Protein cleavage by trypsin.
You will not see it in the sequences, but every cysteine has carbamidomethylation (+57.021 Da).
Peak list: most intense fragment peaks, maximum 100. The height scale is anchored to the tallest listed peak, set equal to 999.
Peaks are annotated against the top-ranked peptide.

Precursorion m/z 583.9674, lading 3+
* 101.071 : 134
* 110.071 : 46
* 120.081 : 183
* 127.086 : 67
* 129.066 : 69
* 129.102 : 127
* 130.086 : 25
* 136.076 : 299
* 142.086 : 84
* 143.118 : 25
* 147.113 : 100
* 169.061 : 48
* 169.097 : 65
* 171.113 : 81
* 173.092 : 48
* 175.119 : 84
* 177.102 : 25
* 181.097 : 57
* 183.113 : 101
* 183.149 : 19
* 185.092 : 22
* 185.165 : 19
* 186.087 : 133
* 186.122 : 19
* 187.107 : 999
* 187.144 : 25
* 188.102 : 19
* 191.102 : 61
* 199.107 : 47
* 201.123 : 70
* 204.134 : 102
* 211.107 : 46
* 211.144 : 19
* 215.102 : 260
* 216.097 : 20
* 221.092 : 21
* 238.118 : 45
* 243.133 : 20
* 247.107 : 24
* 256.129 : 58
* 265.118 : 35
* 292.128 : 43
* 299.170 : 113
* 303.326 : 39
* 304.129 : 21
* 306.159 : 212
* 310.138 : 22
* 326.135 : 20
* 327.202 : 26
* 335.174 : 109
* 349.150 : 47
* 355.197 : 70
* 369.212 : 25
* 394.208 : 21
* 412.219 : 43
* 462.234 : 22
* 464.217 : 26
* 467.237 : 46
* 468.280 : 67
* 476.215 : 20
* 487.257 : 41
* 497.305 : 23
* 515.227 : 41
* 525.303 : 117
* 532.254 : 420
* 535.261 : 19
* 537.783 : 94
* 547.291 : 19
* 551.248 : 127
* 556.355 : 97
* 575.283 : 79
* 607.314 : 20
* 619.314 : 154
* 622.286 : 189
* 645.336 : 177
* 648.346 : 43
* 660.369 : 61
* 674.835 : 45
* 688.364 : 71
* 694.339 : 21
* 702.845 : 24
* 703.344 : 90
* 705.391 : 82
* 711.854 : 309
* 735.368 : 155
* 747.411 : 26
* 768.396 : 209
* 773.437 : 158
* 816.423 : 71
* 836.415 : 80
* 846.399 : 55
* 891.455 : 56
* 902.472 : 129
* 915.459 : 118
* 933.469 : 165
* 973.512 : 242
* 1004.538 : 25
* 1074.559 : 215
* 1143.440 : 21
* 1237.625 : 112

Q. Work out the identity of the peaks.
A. y1 +R = 175.119, y2 +M = 306.159, y4 +PE = 532.254, y5 +L = 645.336, y6 +K = 773.437, y7 +E = 902.472, y8 +A = 973.512, y8^2 = 487.257, y9 +T = 1074.559, y9^2 = 537.783, y10 +Y = 1237.625, y10^2 = 619.314, y12^2 +GQ = 711.854, y13^2 +I = 768.396, b2 +DV = 215.102, y4-NH3 = 515.227, y11-NH3^2 = 674.835, y12-H2O^2 = 702.845, y12-NH3^2 = 703.344, a2 = 187.107, int IG-CO = 143.118, int IG = 171.113, int TA = 173.092, int GQ = 186.087, int YT-H2O = 247.107, int YT = 265.118, int QY = 292.128, int IGQ = 299.170, int GQY = 349.150, int IGQY = 462.234, immonium Q = 101.071, immonium Y = 136.076

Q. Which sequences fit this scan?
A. DVIGQYTAEKLPEMR, probability 99%
Apparently also in the isolation window: IPSAVGYQPTLASEMGK/3 at m/z 583.63, with y1 = 147.113, y2 = 204.134, b2 = 211.144, y3 = 335.174, b4 = 369.212, y4 = 464.217, b5 = 468.280, b6 = 525.303, y5 = 551.248, y6 = 622.286, b7 = 688.364, y7 = 735.368, b8 = 816.423, y8 = 836.415, y9 = 933.469